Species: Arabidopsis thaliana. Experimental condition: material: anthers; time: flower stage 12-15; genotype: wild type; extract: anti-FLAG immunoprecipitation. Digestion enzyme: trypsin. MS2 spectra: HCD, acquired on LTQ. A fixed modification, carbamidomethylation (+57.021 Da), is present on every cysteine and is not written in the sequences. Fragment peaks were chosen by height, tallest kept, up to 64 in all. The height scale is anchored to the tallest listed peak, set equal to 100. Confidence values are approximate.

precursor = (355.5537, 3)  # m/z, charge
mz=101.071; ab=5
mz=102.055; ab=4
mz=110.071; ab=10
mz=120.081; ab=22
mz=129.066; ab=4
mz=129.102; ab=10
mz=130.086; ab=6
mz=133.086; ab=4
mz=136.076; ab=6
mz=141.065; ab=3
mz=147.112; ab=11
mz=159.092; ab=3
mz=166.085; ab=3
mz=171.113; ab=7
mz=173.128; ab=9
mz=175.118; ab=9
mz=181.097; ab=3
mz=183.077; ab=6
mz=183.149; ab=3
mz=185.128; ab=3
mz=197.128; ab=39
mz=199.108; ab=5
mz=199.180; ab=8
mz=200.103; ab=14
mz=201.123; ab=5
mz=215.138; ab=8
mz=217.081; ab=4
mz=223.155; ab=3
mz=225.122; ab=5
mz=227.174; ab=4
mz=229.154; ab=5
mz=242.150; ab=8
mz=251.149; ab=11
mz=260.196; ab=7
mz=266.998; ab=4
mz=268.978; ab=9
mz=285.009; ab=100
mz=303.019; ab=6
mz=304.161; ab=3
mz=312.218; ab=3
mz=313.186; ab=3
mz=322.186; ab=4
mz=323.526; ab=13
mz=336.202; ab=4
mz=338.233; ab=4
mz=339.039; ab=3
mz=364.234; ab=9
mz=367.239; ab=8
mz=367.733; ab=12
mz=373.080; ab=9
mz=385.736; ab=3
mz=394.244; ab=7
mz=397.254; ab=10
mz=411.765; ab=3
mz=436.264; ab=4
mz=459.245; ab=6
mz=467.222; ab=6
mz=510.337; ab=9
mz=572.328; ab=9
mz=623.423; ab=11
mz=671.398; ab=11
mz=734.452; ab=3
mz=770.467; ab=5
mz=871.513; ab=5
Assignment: ELAQILHIK
Conf.: very high
PTMs: none; Formula: C49H85N13O13; Precursor error: +0.3 ppm; Explained intensity: 22%; Bonds covered: 6 of 8; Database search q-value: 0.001; Order not fixed by the main ion series: E1-L2, A3-Q4
Ion assignments: 147.112 -> y1 | 260.196 -> y2 | 397.254 -> y3 | 510.337 -> y4 | 623.423 -> y5 | 312.218 -> y5 2+ | 411.765 -> y7 2+ | 129.102 -> y1-H2O | 130.086 -> y1-NH3 | 734.452 -> y6-NH3 | 367.733 -> y6-NH3 2+ | 225.122 -> b2-H2O | 102.055 -> a1 | 215.138 -> a2 | 101.071 -> immonium Q | 110.071 -> immonium H
Probably mixed in: VPTVVLHFR/3 at m/z 356.55, with 175.118 -> y1 | 197.128 -> b2 | 322.186 -> y2 | 459.245 -> y3 | 572.328 -> y4 | 671.398 -> y5 | 770.467 -> y6 | 871.513 -> y7